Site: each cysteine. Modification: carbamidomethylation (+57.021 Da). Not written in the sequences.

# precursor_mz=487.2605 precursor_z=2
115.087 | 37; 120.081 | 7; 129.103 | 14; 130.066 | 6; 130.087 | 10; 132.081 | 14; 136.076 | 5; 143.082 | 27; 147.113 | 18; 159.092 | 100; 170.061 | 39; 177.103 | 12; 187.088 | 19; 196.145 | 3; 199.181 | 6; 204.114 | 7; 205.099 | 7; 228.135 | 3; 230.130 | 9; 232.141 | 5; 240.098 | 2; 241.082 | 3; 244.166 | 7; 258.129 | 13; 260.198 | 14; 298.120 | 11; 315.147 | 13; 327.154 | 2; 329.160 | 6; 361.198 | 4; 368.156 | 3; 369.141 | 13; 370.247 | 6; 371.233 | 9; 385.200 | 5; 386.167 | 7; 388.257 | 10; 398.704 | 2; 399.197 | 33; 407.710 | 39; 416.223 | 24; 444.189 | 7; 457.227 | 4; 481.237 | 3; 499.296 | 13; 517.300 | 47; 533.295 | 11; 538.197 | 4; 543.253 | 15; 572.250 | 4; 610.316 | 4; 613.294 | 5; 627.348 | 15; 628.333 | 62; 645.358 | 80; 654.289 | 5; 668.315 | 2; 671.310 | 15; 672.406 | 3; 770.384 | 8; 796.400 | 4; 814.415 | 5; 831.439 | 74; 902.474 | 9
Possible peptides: {"AAWQEQLK": "confident"}
Elemental formula: C44H68N12O13; Share of listed intensity explained: 66%; Bonds covered: 7 of 7; Protein match: Bifunctional glutamate/proline--tRNA ligase (EPRS1, P07814); Residues: 132-139; Organism: Homo sapiens; Observed mass: 972.506 Da
Marked peaks:
115.087 | 37 <a2>; 120.081 | 7 <none>; 129.103 | 14 <y1-H2O>; 130.066 | 6 <none>; 130.087 | 10 <y1-NH3>; 132.081 | 14 <none>; 136.076 | 5 <none>; 143.082 | 27 <b2>; 147.113 | 18 <y1>; 159.092 | 100 <immonium W>; 170.061 | 39 <none>; 177.103 | 12 <none>; 187.088 | 19 <none>; 196.145 | 3 <none>; 199.181 | 6 <none>; 204.114 | 7 <none>; 205.099 | 7 <none>; 228.135 | 3 <none>; 230.130 | 9 <none>; 232.141 | 5 <none>; 240.098 | 2 <none>; 241.082 | 3 <none>; 244.166 | 7 <none>; 258.129 | 13 <none>; 260.198 | 14 <y2>; 298.120 | 11 <none>; 315.147 | 13 <internal WQ>; 327.154 | 2 <none>; 329.160 | 6 <b3>; 361.198 | 4 <none>; 368.156 | 3 <internal QEQ-H2O>; 369.141 | 13 <none>; 370.247 | 6 <y3-H2O>; 371.233 | 9 <y3-NH3>; 385.200 | 5 <none>; 386.167 | 7 <internal QEQ>; 388.257 | 10 <y3>; 398.704 | 2 <none>; 399.197 | 33 <none>; 407.710 | 39 <y6-NH3^2>; 416.223 | 24 <y6^2>; 444.189 | 7 <internal WQE>; 457.227 | 4 <none>; 481.237 | 3 <none>; 499.296 | 13 <none>; 517.300 | 47 <y4>; 533.295 | 11 <none>; 538.197 | 4 <none>; 543.253 | 15 <none>; 572.250 | 4 <internal WQEQ>; 610.316 | 4 <none>; 613.294 | 5 <none>; 627.348 | 15 <y5-H2O>; 628.333 | 62 <y5-NH3>; 645.358 | 80 <y5>; 654.289 | 5 <none>; 668.315 | 2 <none>; 671.310 | 15 <none>; 672.406 | 3 <none>; 770.384 | 8 <none>; 796.400 | 4 <none>; 814.415 | 5 <y6-NH3>; 831.439 | 74 <y6>; 902.474 | 9 <y7>

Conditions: Sample species: Homo sapiens. Fragmented using HCD.